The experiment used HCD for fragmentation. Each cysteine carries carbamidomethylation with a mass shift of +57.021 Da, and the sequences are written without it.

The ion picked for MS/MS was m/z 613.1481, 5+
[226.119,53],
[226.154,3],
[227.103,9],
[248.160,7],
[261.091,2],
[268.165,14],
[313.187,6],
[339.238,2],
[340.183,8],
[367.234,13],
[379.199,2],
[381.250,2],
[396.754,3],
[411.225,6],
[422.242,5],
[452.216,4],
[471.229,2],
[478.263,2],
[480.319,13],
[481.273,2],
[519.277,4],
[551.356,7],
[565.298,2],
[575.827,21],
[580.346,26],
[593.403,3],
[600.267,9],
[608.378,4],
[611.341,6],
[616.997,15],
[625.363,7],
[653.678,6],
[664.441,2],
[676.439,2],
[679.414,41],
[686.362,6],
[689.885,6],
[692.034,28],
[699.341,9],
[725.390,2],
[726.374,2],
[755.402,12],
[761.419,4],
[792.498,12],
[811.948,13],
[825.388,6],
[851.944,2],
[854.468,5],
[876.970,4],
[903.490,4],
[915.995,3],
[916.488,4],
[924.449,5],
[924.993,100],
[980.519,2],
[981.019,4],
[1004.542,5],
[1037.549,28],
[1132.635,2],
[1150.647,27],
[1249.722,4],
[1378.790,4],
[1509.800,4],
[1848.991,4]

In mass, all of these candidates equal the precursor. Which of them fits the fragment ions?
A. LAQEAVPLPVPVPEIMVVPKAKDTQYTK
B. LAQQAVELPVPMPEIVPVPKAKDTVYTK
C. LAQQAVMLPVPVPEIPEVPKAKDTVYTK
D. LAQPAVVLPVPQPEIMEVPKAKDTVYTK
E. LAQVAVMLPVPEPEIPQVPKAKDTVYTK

D, i.e. LAQPAVVLPVPQPEIMEVPKAKDTVYTK. Matched b and y ions per candidate: 3 for A, 10 for B, 11 for C, 23 for D and 10 for E.

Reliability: 99%
Ions assigned: {"y16++": 924.99, "internal-QP": 226.12, "b7+": 679.41, "y18+++": 692.03, "y18++": 1037.55, "y10+": 1150.65, "b6+": 580.35, "y10++": 575.83, "y16+++": 617.00, "internal-PAV": 268.17, "internal-PAVVL": 480.32, "internal-PAVV": 367.23, "y14++": 811.95, "y13++": 755.40, "b8+": 792.50, "internal-PEIME": 600.27, "internal-PE": 227.10, "internal-PEIMEV": 699.34, "y11++": 625.36, "y2+": 248.16, "y3+": 411.23, "b3+": 313.19, "y12++": 689.89, "y5+": 611.34, "internal-PVPQ": 422.24, "y7+": 854.47, "internal-PQPE": 452.22, "y16-NH3++": 916.49, "y17-NH3++ M+1": 981.02, "y11+": 1249.72, "y13+": 1509.80, "y16+": 1848.99, "y16-H2O++": 916.00, "internal-PK": 226.15, "b5+": 481.27, "internal-PEIM": 471.23, "y6+": 726.37, "y17-NH3++": 980.52, "internal-ME": 261.09, "internal-PQPEI": 565.30, "y10-H2O+": 1132.64}